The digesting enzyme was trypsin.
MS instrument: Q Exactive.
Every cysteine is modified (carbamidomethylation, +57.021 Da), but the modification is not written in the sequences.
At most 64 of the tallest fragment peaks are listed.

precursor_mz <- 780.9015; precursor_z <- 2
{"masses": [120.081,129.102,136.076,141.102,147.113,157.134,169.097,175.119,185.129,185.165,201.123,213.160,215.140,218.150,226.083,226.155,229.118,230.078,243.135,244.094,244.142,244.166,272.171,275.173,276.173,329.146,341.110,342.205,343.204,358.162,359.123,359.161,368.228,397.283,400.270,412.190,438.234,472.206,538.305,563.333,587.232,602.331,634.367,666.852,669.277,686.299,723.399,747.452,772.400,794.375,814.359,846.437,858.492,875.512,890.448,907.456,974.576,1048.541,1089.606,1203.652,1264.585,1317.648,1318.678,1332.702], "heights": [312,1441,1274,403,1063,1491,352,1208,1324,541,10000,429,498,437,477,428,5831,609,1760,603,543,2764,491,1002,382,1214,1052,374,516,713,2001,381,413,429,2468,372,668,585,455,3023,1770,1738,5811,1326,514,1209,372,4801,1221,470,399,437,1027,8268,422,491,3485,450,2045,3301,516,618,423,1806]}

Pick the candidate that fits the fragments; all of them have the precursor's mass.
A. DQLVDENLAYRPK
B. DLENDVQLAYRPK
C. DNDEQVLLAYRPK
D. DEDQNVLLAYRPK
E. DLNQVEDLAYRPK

B, peptide DLENDVQLAYRPK. How many b and y ions does each candidate match? 10 for A, 21 for B, 10 for C, 9 for D and 12 for E.

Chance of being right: 0.99
Peak annotations:
129.102	y1-H2O
136.076	imm(Y)
147.113	y1
157.134	internal-LA-CO
185.129	internal-LA
201.123	a2
215.140	internal-LE-CO
226.083	internal-EN-H2O
226.155	y2-H2O
229.118	b2
230.078	internal-ND
243.135	internal-LE
244.094	internal-EN
244.166	y2
329.146	internal-NDV
341.110	internal-END-H2O
358.162	b3
359.123	internal-END
400.270	y3
472.206	b4
563.333	y4
587.232	b5
602.331	y10²⁺
634.367	y5
666.852	y11²⁺
669.277	b6-NH3
686.299	b6
723.399	y12²⁺
747.452	y6
772.400	prec-NH3²⁺
814.359	b7
858.492	y7-NH3
875.512	y7
974.576	y8
1089.606	y9
1203.652	y10
1317.648	b11
1332.702	y11